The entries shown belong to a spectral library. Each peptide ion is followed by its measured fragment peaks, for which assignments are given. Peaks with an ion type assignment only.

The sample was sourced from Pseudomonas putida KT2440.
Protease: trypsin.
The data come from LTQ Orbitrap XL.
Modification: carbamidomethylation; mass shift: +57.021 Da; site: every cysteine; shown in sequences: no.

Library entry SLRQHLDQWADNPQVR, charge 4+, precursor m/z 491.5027
159.09 : 92 Imm-W
175.12 : 45 y1
250.15 : 72 y4++
274.19 : 41 y2
385.22 : 8 y3-NH3
402.25 : 54 y3
425.73 : 31 b7++
489.76 : 74 b8++
499.30 : 100 y4
582.80 : 29 b9++
618.32 : 7 b10++
622.35 : 17 b5
662.83 : 31 y11-NH3++
675.83 : 17 b11++
850.46 : 8 b7
Confidence: 0.99